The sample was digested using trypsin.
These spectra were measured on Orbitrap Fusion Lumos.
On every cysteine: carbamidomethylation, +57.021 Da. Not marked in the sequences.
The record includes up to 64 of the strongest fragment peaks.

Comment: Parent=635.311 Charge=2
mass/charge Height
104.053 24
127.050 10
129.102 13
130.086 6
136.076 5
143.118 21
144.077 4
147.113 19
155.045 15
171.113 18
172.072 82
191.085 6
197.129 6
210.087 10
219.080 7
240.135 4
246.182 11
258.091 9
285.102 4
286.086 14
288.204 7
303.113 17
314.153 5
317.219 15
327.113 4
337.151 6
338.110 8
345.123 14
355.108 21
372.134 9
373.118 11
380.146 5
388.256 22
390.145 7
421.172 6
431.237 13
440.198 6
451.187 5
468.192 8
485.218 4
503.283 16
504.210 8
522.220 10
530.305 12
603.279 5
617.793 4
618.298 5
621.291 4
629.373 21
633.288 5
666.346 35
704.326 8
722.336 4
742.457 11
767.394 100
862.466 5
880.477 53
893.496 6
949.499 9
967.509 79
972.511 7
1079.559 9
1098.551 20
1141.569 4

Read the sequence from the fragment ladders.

The 2+ precursor ion, m/z 635.311, has neutral mass 1268.607 Da.

Starting from water plus a proton (19.018), the y series reads from the C-terminus:
y1 147.113: +128.095 = K
y2 246.182: +99.069 = V
y3 317.219: +71.037 = A
y4 388.256: +71.037 = A
y5 503.283: +115.027 = D
y6 666.346: +163.063 = Y
y7 767.394: +101.048 = T
y8 880.477: +113.083 = L/I
y9 967.509: +87.032 = S
y10 1098.551: +131.042 = M
MH+ exceeds the last y ion by 171.06, corresponding to a gap that could be G + N

b ladder (N-terminus first), start = proton (1.007):
b2 172.072: +171.065 = a gap that could be G + N
b3 303.113: +131.041 = M
b4 390.145: +87.032 = S

That gives {171.065}MSLTYDAAVK; these steps do not settle the rest. L stands for leucine or isoleucine, which have the same mass.

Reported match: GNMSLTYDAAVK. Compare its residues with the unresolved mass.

171.065: GN, 171.064 by calculation
Whole peptide: calculated 1268.607 Da, measured 1268.607.

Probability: 99%
Fragment ions: y(7) 767.39, b(2) 172.07, y(9) 967.51, y(8) 880.48, y(6) 666.35, imm M 104.05, y(4) 388.26, int. AV-CO 143.12, y(10) 1098.55, y(1) 147.11, int. AV 171.11, b(3) 303.11, y(5) 503.28, y(3) 317.22, b(2)-NH3 155.05, b(3)-NH3 286.09, y(1)-H2O 129.10, b(4)-NH3 373.12, y(2) 246.18, y(9)-H2O 949.50, b(4)-H2O 372.13, int. MS 219.08, b(4) 390.15, y(1)-NH3 130.09, int. YDAA 421.17, int. MS-CO 191.09, imm Y 136.08, int. TYD 380.15, y(8)-H2O 862.47, b(5)-H2O 485.22, a(2) 144.08, b(3)-H2O 285.10